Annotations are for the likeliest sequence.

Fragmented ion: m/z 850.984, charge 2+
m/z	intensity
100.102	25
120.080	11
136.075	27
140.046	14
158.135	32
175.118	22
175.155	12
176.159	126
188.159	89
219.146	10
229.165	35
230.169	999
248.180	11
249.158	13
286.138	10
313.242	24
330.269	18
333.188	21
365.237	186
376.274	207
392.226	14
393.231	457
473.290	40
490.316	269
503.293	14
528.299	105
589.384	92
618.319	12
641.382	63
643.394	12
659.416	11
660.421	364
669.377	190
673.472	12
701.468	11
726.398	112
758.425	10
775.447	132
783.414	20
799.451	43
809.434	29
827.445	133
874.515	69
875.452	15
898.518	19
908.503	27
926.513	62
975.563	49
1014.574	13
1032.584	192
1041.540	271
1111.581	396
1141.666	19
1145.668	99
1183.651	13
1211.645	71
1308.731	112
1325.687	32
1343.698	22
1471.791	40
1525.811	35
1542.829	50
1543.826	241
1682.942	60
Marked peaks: y1 +K[+229.1629] 376.274; y2 +N 490.316; y3 +V 589.384; y4 +A 660.421; y5 +D 775.447; y6 +V 874.515; y7 +T 975.563; y8 +G 1032.584; y9 +L 1145.668; y10 +Y 1308.731; b1 +[+229.1629]-Y 393.231; b3 +YL 669.377; b4 +G 726.398; b5 +T 827.445; b6 +V 926.513; b7 +D 1041.540; b9 +AV 1211.645; b10 +N 1325.687; y2-NH3 473.290; y4-NH3 643.394; y5-NH3 758.425; y8-H2O 1014.574; b5-H2O 809.434; b6-H2O 908.503; a1 365.237; a2 528.299; a3 641.382; a5 799.451; a6 898.518; a9 1183.651; int. VDA 286.138; imm(Y) 136.075; intact tag 230.169
Suggested sequence: [+229.1629]-YYLGTVDAVNK[+229.1629] (99%)
Chemical formula: C73[13C]8H127N15[15N]2O22
Matched intensity: 76%
Bonds covered: 10 of 10
Neutral mass: 1699.953 Da

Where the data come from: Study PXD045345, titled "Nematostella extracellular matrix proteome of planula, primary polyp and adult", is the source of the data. The sample analysed here came from Nematostella vectensis. Experimental condition: material: decellularized mesoglea (extracellular matrix). Protein digestion was performed with trypsin. Instrument: Q Exactive.